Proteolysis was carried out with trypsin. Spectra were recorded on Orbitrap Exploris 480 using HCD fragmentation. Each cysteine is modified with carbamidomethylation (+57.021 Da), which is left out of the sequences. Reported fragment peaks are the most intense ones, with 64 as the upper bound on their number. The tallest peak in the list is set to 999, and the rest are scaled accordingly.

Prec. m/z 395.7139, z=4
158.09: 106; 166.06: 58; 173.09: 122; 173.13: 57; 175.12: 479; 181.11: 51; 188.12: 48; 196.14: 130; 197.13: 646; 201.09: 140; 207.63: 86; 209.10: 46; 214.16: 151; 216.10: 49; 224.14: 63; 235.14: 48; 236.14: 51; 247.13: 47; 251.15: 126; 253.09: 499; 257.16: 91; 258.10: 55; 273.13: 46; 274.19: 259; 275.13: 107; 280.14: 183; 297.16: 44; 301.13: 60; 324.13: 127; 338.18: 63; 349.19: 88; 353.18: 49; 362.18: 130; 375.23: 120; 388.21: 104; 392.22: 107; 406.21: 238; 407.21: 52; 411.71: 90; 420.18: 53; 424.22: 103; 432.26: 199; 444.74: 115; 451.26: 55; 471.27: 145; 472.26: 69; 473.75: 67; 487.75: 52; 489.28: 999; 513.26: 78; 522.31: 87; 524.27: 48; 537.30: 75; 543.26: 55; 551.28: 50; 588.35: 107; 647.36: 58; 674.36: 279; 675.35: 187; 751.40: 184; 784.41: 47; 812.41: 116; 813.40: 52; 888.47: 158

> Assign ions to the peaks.
175.12	y1 +R
274.19	y2 +V
375.23	y3 +T
188.12	y3(2+)
432.26	y4 +G
489.28	y5 +G
588.35	y6 +V
751.40	y7 +Y
888.47	y8 +H
444.74	y8(2+)
513.26	y9(2+) +H
158.09	y1-NH3
257.16	y2-NH3
207.63	y4-H2O(2+)
471.27	y5-H2O
236.14	y5-H2O(2+)
224.14	b2-H2O
424.22	b4-H2O
537.30	b5-H2O
674.36	b6-H2O
812.41	b7-NH3
406.21	b7-H2O(2+)
487.75	b8-H2O(2+)
214.16	a2
173.09	int(AE-CO)
201.09	int(AE)
216.10	int(GGT)
247.13	int(HH-CO)
251.15	int(IH)
273.13	int(HY-CO)
275.13	int(HH)
301.13	int(HY)
388.21	int(IHH)
551.28	int(IHHY)

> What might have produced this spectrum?
QIAEIHHYVGGTVR
How sure: confident

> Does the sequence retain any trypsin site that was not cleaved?
No, none.

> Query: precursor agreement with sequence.
The expected m/z is 395.7139, making the error -0.1 ppm.

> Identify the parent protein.
methylmalonate-semialdehyde dehydrogenase (CoA acylating) (mmsA, Q1LRY4), residues 8 to 21.

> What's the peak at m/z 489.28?
The peak at m/z 489.28 is assigned to y5, which represents the last 5 residues (GGTVR), charge 1+.